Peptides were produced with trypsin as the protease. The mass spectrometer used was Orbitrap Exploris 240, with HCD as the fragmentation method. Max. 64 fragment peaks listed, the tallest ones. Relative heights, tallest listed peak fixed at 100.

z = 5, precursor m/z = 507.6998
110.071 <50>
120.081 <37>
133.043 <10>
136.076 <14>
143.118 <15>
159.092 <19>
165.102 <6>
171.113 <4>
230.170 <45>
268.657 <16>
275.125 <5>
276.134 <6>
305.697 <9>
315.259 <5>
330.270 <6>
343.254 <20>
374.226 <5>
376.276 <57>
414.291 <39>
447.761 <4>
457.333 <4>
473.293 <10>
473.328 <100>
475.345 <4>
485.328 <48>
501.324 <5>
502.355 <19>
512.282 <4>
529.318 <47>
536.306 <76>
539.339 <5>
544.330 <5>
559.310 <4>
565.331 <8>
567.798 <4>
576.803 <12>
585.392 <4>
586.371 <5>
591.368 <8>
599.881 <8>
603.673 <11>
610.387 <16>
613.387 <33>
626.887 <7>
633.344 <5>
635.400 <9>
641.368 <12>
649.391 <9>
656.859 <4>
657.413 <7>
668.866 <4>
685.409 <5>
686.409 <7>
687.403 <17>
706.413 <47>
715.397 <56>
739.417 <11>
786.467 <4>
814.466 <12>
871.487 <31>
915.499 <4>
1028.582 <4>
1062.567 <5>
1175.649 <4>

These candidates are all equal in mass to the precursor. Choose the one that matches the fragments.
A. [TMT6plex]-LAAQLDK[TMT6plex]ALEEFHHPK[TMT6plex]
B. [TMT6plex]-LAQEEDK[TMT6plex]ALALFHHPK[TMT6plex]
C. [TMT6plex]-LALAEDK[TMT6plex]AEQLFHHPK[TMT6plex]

Option A: [TMT6plex]-LAAQLDK[TMT6plex]ALEEFHHPK[TMT6plex]. Looking at matched b and y ions, we get 19 for A, 8 for B and 8 for C.

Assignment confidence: very high, 99%
Marked peaks: 110.07 [imm. H]; 120.08 [imm. F]; 230.17 [tag ion]; 275.13 [int(HH)]; 305.70 [y3++]; 315.26 [a1]; 343.25 [b1]; 374.23 [y4++]; 376.28 [y1]; 414.29 [b2]; 447.76 [y5++]; 457.33 [a3]; 473.29 [int(DK[TMT6plex])]; 473.33 [y2]; 485.33 [b3]; 512.28 [y6++]; 544.33 [int(DK[TMT6plex]A)]; 565.33 [y10+++]; 567.80 [y7-H2O++]; 576.80 [y7++]; 585.39 [a4]; 586.37 [int(LDK[TMT6plex])]; 591.37 [b7-NH3++]; 599.88 [b7++]; 603.67 [y11+++]; 610.39 [y3]; 613.39 [b4]; 626.89 [b8-NH3++]; 633.34 [y8++]; 635.40 [b8++]; 641.37 [y12+++]; 657.41 [int(LDK[TMT6plex]A)]; 668.87 [y9++]